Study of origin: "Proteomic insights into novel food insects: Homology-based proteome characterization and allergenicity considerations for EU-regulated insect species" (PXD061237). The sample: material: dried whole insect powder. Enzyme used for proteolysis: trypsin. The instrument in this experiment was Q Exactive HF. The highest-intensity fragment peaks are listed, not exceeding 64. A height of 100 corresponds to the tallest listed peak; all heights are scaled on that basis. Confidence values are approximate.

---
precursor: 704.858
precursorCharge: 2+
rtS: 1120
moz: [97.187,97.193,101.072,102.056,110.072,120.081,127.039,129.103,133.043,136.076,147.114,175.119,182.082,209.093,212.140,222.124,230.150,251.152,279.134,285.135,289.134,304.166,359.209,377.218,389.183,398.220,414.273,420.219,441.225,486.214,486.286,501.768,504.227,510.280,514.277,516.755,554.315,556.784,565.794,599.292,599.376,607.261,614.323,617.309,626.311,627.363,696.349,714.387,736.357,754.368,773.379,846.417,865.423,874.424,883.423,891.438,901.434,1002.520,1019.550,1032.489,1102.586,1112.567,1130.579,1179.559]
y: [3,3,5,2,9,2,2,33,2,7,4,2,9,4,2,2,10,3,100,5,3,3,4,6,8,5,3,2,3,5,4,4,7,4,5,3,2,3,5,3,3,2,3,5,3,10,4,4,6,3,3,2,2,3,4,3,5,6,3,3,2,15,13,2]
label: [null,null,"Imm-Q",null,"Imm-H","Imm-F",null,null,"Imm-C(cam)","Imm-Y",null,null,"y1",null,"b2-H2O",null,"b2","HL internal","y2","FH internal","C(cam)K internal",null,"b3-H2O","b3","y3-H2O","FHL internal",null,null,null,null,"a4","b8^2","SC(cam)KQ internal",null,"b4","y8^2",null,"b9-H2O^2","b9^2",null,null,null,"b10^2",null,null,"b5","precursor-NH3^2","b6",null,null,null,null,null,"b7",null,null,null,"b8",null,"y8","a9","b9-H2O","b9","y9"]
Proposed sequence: TKFHLSC(cam)KQPY [very strong]
PTMs: carbamidomethylation on C7 | Calculated monoisotopic mass: 1407.6969 Da | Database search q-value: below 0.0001 | Protein: Vitellogenin A (VgA, A0A1L5LBJ0) | Neutral mass: 1407.701 Da